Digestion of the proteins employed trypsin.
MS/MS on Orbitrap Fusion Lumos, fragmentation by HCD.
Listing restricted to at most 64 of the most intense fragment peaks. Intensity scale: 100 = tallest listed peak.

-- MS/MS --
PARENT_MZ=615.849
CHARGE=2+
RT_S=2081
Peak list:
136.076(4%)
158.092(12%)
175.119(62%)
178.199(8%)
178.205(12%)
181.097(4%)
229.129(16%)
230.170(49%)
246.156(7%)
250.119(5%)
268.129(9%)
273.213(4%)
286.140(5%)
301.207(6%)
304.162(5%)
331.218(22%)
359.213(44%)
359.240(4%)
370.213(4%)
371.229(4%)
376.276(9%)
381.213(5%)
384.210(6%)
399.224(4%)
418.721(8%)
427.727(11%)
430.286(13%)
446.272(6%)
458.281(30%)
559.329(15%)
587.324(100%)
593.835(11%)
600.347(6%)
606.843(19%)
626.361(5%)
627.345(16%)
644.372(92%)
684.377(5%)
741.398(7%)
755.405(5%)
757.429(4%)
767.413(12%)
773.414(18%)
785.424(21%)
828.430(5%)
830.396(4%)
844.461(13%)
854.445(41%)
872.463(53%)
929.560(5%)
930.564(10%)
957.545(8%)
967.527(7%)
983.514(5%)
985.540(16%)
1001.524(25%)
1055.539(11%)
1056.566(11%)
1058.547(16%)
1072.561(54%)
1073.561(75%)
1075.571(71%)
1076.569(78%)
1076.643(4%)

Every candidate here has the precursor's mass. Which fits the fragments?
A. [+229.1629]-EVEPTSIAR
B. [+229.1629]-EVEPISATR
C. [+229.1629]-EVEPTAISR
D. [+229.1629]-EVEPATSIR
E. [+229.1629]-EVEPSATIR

(A)
b and y ions that find a matching peak: 13 for A, 8 for B, 10 for C, 9 for D and 8 for E.

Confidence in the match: very high, 99%
Identified fragments: 175.119: y1, 246.156: y2, 359.240: y3, 446.272: y4, 644.372: y6, 773.414: y7, 359.213: b1, 458.281: b2, 587.324: b3, 684.377: b4, 785.424: b5, 872.463: b6, 985.540: b7, 158.092: y1-17, 229.129: y2-17, 626.361: y6-18, 627.345: y6-17, 755.405: y7-18, 767.413: b5-18, 854.445: b6-18, 967.527: b7-18, 331.218: a1, 430.286: a2, 559.329: a3, 757.429: a5, 844.461: a6, 957.545: a7, 606.843: parent-18^2+, 268.129: int(PTS-18), 286.140: int(PTS), 399.224: int(PTSI), 230.170: tag ion